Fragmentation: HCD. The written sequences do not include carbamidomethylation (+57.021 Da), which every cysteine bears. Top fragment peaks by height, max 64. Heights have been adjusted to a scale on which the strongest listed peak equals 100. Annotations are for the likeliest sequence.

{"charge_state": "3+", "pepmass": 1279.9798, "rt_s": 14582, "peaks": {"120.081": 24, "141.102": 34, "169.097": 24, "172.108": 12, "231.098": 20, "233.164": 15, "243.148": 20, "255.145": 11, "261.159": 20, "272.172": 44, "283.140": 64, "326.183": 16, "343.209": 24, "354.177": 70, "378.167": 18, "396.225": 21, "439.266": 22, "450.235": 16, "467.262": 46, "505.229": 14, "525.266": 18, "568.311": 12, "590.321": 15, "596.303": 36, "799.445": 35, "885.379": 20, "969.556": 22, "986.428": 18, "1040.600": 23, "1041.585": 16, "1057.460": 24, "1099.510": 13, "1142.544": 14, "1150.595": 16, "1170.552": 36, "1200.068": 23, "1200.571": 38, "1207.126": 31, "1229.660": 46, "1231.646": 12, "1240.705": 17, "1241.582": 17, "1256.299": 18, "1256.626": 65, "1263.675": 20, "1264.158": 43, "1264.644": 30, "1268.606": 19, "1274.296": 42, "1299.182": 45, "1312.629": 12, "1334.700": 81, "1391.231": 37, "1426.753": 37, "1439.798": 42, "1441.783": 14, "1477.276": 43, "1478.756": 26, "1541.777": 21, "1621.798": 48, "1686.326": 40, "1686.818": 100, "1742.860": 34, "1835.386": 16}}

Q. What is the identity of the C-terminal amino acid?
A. That is arginine (R).

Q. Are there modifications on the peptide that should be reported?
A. Negative.

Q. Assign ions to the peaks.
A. [(141.102, "a2"), (169.097, "b2"), (172.108, "y3(2+)"), (231.098, "int ET"), (255.145, "y2-17"), (272.172, "y2"), (283.140, "int PGQ"), (326.183, "y3-17"), (343.209, "y3"), (354.177, "b4"), (396.225, "int PGQL"), (439.266, "y4-17"), (450.235, "b5-17"), (467.262, "b5"), (525.266, "int PGQLE"), (568.311, "a6"), (596.303, "b6"), (799.445, "y7"), (885.379, "b8"), (969.556, "y9"), (986.428, "b9"), (1040.600, "y10"), (1057.460, "b10"), (1142.544, "b21(2+)"), (1170.552, "b11"), (1200.068, "b22(2+)"), (1200.571, "b22(2+) 13C"), (1207.126, "y22(2+)"), (1240.705, "y12"), (1241.582, "b12"), (1256.299, "y35(3+)"), (1256.626, "y35(3+) 13C"), (1263.675, "y23(2+)"), (1274.296, "precursor-17(3+)"), (1299.182, "y24(2+)"), (1312.629, "b13"), (1334.700, "y25(2+)"), (1391.231, "y26(2+)"), (1426.753, "y27(2+)"), (1439.798, "y14"), (1477.276, "y28(2+)"), (1541.777, "y29(2+)"), (1621.798, "y30(2+)"), (1686.326, "y31(2+)"), (1686.818, "y31(2+) 13C"), (1742.860, "y32(2+)")]

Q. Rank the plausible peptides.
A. APGQLECETAIAALNSCLRDLDQASLAAVSQQLAPR
Chance of being right: 98%
Alternative assignments: none found